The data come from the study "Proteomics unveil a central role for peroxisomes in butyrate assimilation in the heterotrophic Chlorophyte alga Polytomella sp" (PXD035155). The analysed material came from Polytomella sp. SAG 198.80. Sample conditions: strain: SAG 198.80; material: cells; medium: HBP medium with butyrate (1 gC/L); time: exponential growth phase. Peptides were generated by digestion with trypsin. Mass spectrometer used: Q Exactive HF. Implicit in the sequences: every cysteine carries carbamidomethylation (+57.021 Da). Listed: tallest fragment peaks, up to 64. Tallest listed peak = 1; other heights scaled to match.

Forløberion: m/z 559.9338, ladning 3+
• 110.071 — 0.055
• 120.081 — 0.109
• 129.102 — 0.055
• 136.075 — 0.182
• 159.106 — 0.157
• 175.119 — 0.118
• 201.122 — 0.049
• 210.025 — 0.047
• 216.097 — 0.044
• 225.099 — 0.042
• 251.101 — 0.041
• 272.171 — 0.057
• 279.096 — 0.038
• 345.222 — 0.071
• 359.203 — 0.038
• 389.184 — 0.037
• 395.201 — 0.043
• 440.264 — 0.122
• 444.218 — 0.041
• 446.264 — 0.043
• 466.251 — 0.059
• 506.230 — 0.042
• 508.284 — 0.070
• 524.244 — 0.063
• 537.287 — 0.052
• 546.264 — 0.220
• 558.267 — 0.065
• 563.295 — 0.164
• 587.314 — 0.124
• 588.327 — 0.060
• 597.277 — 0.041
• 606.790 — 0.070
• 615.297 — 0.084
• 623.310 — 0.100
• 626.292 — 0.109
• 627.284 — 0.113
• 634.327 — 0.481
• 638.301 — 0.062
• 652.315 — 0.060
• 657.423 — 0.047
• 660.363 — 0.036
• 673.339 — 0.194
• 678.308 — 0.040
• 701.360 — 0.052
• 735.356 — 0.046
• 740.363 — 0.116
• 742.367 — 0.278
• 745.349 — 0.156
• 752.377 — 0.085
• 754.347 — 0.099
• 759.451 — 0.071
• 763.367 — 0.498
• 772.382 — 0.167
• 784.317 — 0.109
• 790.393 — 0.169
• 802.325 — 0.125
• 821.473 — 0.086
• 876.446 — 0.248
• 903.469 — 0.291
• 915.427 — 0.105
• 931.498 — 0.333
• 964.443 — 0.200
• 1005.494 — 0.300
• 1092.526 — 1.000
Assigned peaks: 110.071 [immonium H], 136.075 [immonium Y], 175.119 [y1], 225.099 [internal HS], 251.101 [a2], 279.096 [b2], 345.222 [y3], 395.201 [internal LGHS], 546.264 [y4-NH3], 563.295 [y4], 606.790 [y10-NH3++], 615.297 [y10++], 634.327 [y5], 745.349 [y6-H2O], 763.367 [y6], 784.317 [b7-H2O], 802.325 [b7], 876.446 [y7], 915.427 [b8], 1005.494 [y8], 1092.526 [y9]
ID: YDLGHSEIEAW(+31.99)VAR
Assignment confidence: very likely, 90%
Elemental formula: C74H108N20O25 | Error: +0.1 ppm | Bonds covered: 10 of 13 | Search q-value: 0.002 | Protein: 30S ribosomal protein S8, chloroplastic (PPAR00522_LOCUS7268, A0A7S0YBE7) | Observed mass: 1676.780 Da